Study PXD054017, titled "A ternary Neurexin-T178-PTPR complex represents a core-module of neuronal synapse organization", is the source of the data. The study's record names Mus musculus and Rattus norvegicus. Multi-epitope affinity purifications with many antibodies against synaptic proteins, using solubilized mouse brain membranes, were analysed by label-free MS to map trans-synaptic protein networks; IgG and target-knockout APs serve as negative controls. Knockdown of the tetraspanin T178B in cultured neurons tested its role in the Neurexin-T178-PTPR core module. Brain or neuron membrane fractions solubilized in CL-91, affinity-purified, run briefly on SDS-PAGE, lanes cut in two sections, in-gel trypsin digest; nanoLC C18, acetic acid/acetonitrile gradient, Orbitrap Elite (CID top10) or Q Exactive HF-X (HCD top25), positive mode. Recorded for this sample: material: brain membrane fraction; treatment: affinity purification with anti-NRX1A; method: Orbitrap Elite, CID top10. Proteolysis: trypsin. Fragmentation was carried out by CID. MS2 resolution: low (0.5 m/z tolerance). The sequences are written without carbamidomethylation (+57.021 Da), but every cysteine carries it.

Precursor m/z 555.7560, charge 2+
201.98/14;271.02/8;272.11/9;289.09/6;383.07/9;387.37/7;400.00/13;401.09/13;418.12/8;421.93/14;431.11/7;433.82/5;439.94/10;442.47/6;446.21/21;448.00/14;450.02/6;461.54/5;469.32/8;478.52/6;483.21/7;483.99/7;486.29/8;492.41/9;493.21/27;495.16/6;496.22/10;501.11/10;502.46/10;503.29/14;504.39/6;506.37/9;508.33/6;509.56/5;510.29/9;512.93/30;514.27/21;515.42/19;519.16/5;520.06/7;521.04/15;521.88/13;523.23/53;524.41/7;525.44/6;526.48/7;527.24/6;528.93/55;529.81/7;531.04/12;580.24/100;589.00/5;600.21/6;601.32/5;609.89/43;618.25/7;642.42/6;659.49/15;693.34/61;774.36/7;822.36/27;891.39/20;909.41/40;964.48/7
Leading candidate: SNSEISSQMK (confidence 99%)
Monoisotopic mass: 1109.5023 Da; Precursor mass error: -4.4 ppm; Cleavages seen: 6 of 9; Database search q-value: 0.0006
Fragment matches: [(493.21, "y4"), (580.24, "y5"), (693.34, "y6"), (822.36, "y7"), (909.41, "y8"), (201.98, "b2"), (289.09, "b3"), (418.12, "b4"), (618.25, "b6"), (964.48, "b9"), (891.39, "y8-H2O"), (446.21, "y8-H2O++"), (271.02, "b3-H2O"), (272.11, "b3-NH3"), (401.09, "b4-NH3"), (514.27, "b5-NH3"), (600.21, "b6-H2O"), (503.29, "y9-H2O++ or a5")]